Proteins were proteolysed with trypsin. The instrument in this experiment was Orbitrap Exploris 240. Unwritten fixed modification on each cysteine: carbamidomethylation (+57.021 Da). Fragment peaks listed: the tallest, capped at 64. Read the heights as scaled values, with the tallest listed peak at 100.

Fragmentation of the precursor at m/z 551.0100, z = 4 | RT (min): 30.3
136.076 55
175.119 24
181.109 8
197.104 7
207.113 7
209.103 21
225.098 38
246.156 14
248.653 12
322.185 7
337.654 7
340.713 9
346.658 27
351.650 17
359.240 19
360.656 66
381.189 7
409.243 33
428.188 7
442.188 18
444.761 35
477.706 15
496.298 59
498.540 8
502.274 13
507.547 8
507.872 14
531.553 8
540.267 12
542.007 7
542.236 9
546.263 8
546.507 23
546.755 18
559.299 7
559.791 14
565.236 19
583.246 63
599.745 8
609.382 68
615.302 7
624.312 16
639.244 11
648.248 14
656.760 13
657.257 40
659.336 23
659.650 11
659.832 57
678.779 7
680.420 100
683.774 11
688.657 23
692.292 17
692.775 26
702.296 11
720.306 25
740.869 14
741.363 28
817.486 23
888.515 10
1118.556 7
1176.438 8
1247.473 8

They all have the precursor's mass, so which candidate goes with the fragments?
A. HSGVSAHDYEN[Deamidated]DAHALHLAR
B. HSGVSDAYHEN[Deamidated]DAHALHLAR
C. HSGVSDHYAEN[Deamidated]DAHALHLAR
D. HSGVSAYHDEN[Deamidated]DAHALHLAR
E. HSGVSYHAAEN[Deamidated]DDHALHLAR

Option: C; peptide: HSGVSDHYAEN[Deamidated]DAHALHLAR. Match counts for b and y ions: 27 for A, 29 for B, 34 for C, 27 for D and 17 for E.

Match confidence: 0.99
Ion assignments:
136.076  immonium Y
175.119  y1
181.109  int. AH-28
197.104  a2
209.103  int. AH
225.098  b2
246.156  y2
248.653  y4^2+
322.185  int. HAL
340.713  y6^2+
351.650  b7-18^2+
359.240  y3
360.656  b7^2+
381.189  b4
409.243  y7^2+
442.188  b8^2+
444.761  y8^2+
477.706  b9^2+
496.298  y4
502.274  y9^2+
507.872  b14^3+
531.553  b15^3+
540.267  y14^3+
542.236  b10^2+
546.507  precursor-18^4+
546.755  precursor-17^4+
559.791  y10^2+
565.236  b6-18
583.246  b6
599.745  b11^2+
609.382  y5
615.302  y11-18^2+
624.312  y11^2+
648.248  b12-18^2+
657.257  b12^2+
659.650  y18^3+
659.832  y12^2+
680.420  y6
683.774  b13-18^2+
688.657  y19^3+
692.775  b13^2+
702.296  b7-18
720.306  b7
741.363  y13^2+
817.486  y7
888.515  y8
1118.556  y10